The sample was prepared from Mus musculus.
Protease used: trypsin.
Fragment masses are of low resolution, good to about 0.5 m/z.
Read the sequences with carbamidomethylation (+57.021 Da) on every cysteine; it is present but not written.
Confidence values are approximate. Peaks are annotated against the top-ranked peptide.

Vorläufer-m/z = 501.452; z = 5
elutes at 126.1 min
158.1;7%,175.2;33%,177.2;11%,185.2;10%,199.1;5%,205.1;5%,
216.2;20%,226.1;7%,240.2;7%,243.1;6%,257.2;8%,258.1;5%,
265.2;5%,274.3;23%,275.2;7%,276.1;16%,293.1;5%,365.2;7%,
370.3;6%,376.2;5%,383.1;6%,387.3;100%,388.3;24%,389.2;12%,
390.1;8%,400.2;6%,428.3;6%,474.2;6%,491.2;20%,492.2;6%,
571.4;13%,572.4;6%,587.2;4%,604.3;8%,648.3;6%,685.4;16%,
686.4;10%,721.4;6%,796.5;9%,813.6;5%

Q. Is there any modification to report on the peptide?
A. Modifications to report: none.

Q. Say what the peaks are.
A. 175.2 = y1 +R, 274.3 = y2 +V, 387.3 = y3 +L, 571.4 = y5 +AI, 685.4 = y6 +N, 813.6 = y7 +Q, 216.2 = b2 +TN, 376.2 = b3 +C, 491.2 = b4 +D, 604.3 = b5 +L, 158.1 = y1-NH3, 257.2 = y2-NH3, 370.3 = y3-NH3, 796.5 = y7-NH3, 199.1 = b2-NH3, 474.2 = b4-NH3, 587.2 = b5-NH3, 388.3 = y3 isotope, 492.2 = b4 isotope, 572.4 = y5 isotope

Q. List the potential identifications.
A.
#1 TNCDLYEKLGEYGFQNAILVR, 99%

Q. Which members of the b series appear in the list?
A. b2, b3, b4 and b5.